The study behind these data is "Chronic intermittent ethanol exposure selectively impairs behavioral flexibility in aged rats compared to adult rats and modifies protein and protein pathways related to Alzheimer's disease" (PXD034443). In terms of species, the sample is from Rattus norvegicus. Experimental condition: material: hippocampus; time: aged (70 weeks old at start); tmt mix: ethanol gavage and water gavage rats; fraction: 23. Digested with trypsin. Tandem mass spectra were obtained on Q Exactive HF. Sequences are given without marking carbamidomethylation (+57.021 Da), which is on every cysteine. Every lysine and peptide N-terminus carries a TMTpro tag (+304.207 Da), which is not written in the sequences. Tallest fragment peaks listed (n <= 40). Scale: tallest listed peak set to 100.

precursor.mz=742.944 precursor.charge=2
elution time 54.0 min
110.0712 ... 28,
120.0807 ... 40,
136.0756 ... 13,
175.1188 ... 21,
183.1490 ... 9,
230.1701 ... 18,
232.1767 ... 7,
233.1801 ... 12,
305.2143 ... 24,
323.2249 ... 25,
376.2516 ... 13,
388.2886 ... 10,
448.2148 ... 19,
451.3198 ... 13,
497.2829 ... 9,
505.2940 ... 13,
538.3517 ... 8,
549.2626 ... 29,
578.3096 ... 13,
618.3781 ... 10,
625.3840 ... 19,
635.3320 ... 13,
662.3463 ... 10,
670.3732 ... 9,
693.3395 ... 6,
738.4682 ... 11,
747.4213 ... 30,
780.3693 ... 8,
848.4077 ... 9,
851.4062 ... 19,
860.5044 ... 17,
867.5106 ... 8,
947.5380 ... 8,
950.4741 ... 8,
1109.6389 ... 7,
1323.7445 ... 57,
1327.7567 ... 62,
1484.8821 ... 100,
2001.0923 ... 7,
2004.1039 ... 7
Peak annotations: 451.3198: y1 | 538.3517: y2 | 625.3840: y3 | 738.4682: y4 | 867.5106: y5 | 1109.6389: y7 | 376.2516: b1 | 505.2940: b2 | 618.3781: b3 | 747.4213: b4 | 860.5044: b5 | 947.5380: b6 | 1484.8821: prec | 305.2143: tag ion
ID: AELEISSK (0.99)
Calculated mass: 1483.8743 Da
Share of listed intensity explained: 38%
Precursor neutral mass: 1483.873 Da
Order not fixed by the main ion series: none